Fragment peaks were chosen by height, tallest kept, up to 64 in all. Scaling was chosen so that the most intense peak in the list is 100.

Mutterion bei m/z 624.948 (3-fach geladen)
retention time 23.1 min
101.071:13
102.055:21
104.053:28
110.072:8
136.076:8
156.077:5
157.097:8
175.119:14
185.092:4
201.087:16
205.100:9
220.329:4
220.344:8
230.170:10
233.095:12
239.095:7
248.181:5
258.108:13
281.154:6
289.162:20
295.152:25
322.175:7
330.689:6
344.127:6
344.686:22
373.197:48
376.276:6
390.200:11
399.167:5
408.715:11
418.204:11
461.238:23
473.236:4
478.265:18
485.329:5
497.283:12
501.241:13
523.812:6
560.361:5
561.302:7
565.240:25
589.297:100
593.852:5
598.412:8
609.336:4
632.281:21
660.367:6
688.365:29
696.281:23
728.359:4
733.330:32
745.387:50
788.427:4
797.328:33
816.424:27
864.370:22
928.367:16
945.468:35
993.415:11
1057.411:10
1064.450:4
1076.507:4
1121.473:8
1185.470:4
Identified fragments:
101.07: imm Q
102.06: imm E
104.05: imm M
157.10: VG internal
175.12: y1
201.09: AE internal
205.10: MT-28 internal
230.17: cleaved tag
233.10: MT internal
258.11: GAE internal
289.16: y2
390.20: b1
399.17: y6^2
418.20: y3
461.24: b2
501.24: y4-64
561.30: a3
565.24: y4
589.30: b3
632.28: y5-64
660.37: a4
688.37: b4
696.28: y5
728.36: b5-17
733.33: y6-64
745.39: b5
788.43: a6
797.33: y6
816.42: b6
864.37: y7-64
928.37: y7
945.47: b7
993.42: y8-64
1057.41: y8
1064.45: y9-64
1076.51: b8
1121.47: y10-64
1185.47: y10
Sequence: [TMT6plex]-C[Carbamidomethyl]AQVGAEMTMM[Oxidation]ENR 0.95
Mods: a TMT 6/10/11-plex tag on the N-terminus, carbamidomethylation on C1 and oxidation on M11 | Chemical formula: C70[13C]4H126N21[15N]O26S4 | Share of listed intensity explained: 73% | Cleavages seen: 13 of 13 | Protein's organism: Oceanidesulfovibrio marinus | Cleavage: one end was not made by the enzyme | Residues the ladder does not order: none

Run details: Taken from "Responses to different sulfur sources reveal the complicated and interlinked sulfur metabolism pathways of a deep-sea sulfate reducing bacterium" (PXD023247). Sample source (organism): Oceanidesulfovibrio marinus. Recorded for this sample: run type: fraction series; strain: CS1; material: cells. The sample was digested using trypsin. Fragmentation by HCD; spectra measured on Q Exactive Plus.